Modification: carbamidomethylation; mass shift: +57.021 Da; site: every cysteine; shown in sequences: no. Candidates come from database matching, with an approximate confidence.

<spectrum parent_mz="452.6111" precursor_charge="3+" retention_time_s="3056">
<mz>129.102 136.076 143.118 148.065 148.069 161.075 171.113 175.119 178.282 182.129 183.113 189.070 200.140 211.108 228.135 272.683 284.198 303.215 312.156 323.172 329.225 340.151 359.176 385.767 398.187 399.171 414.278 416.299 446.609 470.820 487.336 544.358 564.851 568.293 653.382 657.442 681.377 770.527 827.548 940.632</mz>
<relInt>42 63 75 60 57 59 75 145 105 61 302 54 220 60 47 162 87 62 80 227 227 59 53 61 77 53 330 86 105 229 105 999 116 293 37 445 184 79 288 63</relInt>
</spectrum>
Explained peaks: 175.119: y(1) +R, 303.215: y(2) +K, 416.299: y(3) +I, 487.336: y(4) +A, 544.358: y(5) +G, 272.683: y(5)(2+), 657.442: y(6) +L, 329.225: y(6)(2+), 770.527: y(7) +L, 385.767: y(7)(2+), 827.548: y(8) +G, 414.278: y(8)(2+), 940.632: y(9) +I, 470.820: y(9)(2+), 564.851: y(11)(2+) +GM, 228.135: b(2) +QV, 211.108: b(2)-NH3, 398.187: b(4)-H2O, 399.171: b(4)-NH3, 568.293: b(6)-H2O, 681.377: b(7)-H2O, 200.140: a(2), 446.609: prec-H2O(3+), 143.118: IG-CO internal, 161.075: GM-CO internal, 171.113: IG internal, 189.070: GM internal, 284.198: IGL internal, 359.176: GMIG internal
What it could be:
1. QVGMIGLLGAIKR [99%]
Mods: none
Formula: C60H110N18O15S
Calculated monoisotopic mass: 1354.8119 Da
Mass error: -0.3 ppm
Bonds covered: 10 of 12

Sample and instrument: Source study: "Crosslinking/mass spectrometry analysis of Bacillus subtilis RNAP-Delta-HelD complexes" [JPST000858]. Sample details: organism: Bacillus subtilis; material: purified RNA polymerase complex; genotype: RNAP from helD and rpoE (delta) deletion strain; treatment: delta added; extract: SEC-enriched crosslinked peptides; fraction: SEC fraction 9. The digestion used trypsin. The spectra were recorded on Orbitrap Fusion Lumos.